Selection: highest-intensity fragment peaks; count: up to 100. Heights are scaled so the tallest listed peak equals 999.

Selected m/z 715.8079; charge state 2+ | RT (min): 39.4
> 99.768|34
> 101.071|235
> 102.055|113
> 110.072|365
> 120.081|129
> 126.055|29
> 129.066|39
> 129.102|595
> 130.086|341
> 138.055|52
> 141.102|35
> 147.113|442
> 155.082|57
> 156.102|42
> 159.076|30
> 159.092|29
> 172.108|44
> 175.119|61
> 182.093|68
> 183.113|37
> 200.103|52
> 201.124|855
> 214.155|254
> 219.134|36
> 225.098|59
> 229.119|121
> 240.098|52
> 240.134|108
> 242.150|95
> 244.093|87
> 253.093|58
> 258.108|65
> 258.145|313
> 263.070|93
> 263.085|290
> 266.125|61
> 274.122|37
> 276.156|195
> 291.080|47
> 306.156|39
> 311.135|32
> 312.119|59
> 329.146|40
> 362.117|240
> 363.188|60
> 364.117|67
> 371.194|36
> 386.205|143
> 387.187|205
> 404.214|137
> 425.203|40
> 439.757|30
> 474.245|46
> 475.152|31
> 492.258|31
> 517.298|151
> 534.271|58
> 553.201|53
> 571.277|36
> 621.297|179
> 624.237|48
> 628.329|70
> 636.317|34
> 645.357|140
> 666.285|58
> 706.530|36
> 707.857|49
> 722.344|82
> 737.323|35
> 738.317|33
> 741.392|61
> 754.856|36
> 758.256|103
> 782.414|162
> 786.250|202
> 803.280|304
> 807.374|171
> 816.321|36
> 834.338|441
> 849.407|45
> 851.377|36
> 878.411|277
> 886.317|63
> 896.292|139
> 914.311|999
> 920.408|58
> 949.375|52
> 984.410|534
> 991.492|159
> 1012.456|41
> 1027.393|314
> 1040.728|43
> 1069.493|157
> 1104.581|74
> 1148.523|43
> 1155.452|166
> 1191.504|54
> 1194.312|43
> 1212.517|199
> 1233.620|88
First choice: C[+39.9949]FAGDDHQIQEK (75%)
Assigned peaks: 914.311 is b8, 129.102 is y1-H2O, 147.113 is y1, 110.072 is immonium H, 130.086 is y1-NH3, 1027.393 is b9, 258.145 is y2-H2O, 263.085 is a2, 214.155 is int. QI-CO, 362.117 is b3, 101.071 is immonium Q, 387.187 is y3-NH3, 786.250 is b7, 276.156 is y2, 1155.452 is b10, 782.414 is y6, 1069.493 is y9, 517.298 is y4, 386.205 is y3-H2O, 645.357 is y5, 896.292 is b8-H2O, 404.214 is y3, 120.081 is immonium F, 102.055 is immonium E, 758.256 is a7, 242.150 is int. QI, 244.093 is int. AGD, 628.329 is y5-NH3, 258.108 is int. QE, 886.317 is a8, 266.125 is int. HQ, 225.098 is int. DH-CO, 253.093 is int. DH, 240.098 is int. QE-H2O, 291.080 is b2, 129.066 is int. AG, 371.194 is int. IQE

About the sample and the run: Sample: Schistosoma mansoni. The sample: material: esophageal fragment; time: adult, 45 days after mouse infection. The protein sample was treated with trypsin for digestion.